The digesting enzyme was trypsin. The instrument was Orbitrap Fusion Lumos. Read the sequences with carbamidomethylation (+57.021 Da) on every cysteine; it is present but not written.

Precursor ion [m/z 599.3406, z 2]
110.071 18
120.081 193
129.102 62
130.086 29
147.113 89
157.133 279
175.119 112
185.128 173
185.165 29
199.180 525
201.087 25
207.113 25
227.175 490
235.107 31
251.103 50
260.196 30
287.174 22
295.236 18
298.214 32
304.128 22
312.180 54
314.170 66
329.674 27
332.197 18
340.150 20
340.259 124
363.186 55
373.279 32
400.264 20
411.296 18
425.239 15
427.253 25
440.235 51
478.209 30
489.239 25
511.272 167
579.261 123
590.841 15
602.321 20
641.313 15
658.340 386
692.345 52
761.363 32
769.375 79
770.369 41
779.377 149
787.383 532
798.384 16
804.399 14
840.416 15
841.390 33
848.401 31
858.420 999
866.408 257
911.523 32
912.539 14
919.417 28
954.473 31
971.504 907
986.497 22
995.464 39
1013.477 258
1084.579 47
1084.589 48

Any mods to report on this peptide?
The answer is no.

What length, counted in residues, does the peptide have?
It contains 10 residues.

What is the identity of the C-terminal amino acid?
Residue: arginine (R).

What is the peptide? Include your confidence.
- LLLAEFAQHR 0.99

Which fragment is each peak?
110.071	imm. H
120.081	imm. F
157.133	LA-CO internal
175.119	y1
185.128	LA internal
199.180	a2
201.087	AE internal
227.175	b2
298.214	LLA internal
312.180	y2
314.170	LAE internal
329.674	y5 2+
340.259	b3
411.296	b4
427.253	LLAE internal
440.235	y3
511.272	y4
641.313	y5-NH3
658.340	y5
769.375	y6-H2O
787.383	y6
840.416	y7-H2O
841.390	y7-NH3
858.420	y7
954.473	y8-NH3
971.504	y8
1084.589	y9

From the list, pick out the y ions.
y1, y2, y3, y4, y5, y6, y7, y8 and y9.